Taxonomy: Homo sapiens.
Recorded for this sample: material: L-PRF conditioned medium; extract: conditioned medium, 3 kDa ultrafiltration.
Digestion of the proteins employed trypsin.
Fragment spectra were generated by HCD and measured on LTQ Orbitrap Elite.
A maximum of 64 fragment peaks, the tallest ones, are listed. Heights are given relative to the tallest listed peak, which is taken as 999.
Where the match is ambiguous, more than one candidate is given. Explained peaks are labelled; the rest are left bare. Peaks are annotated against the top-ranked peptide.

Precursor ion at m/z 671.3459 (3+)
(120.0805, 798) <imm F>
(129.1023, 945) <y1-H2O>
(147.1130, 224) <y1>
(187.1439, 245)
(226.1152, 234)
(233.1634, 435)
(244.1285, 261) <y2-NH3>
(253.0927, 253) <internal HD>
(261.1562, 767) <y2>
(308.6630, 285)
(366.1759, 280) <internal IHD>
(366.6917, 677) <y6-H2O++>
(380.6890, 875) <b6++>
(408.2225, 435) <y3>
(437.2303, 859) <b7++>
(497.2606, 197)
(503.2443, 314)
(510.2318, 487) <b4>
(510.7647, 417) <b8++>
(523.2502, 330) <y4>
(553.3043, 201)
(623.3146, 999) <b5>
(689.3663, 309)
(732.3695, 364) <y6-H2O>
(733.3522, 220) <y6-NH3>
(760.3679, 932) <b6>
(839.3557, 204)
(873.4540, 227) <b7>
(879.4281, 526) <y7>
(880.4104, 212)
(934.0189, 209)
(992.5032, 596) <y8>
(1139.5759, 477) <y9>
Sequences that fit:
1) (+43.01)-TIHDLHLFIENIDFNK 85%
Modifications: carbamylation on the N-terminus
Elemental formula: C92H138N24O27
Monoisotopic mass: 2011.0163 Da
Precursor mass error: -0.2 ppm
Intensity explained: 81%
Cleavages seen: 10 of 15
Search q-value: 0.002
Protein match: Apolipoprotein B-100 (APOB, P04114)
Neutral mass: 2011.016 Da